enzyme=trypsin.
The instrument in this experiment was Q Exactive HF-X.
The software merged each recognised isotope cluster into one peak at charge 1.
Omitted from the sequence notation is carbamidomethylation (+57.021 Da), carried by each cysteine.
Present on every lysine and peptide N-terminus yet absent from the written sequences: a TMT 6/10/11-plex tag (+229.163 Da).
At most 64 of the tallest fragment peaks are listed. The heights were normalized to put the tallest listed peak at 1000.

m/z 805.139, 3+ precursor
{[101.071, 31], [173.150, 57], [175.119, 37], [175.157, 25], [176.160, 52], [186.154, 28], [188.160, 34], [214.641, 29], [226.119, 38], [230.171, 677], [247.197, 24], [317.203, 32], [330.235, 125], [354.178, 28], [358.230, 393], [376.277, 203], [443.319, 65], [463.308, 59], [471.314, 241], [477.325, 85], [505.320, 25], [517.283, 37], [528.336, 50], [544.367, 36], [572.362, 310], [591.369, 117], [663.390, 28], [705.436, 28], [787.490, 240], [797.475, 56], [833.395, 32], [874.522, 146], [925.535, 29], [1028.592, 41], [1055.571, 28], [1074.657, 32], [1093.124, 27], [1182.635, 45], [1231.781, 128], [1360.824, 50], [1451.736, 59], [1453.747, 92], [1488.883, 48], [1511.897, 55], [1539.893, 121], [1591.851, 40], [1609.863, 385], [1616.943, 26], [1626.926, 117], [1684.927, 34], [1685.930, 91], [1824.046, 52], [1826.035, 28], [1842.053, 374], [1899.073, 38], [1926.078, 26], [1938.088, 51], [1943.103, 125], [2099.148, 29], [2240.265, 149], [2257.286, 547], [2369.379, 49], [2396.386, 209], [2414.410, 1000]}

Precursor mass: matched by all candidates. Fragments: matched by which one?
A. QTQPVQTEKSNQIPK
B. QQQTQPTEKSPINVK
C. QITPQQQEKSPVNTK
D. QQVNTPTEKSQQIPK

C.

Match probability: 99%
Explained peaks:
- 376.277: y(1)
- 477.325: y(2)
- 591.369: y(3)
- 787.490: y(5)
- 874.522: y(6)
- 1231.781: y(7)
- 1360.824: y(8)
- 1488.883: y(9)
- 1616.943: y(10)
- 1842.053: y(12)
- 1943.103: y(13)
- 1028.592: y(14)++
- 358.230: b(1)
- 471.314: b(2)
- 572.362: b(3)
- 797.475: b(5)
- 925.535: b(6)
- 1182.635: b(8)
- 1539.893: b(9)
- 1626.926: b(10)
- 1824.046: y(12)-H2O
- 1926.078: y(13)-NH3
- 330.235: a(1)
- 443.319: a(2)
- 544.367: a(3)
- 1511.897: a(9)
- 226.119: internal-PQ
- 354.178: internal-PQQ
- 101.071: imm(Q)
- 230.171: cleaved tag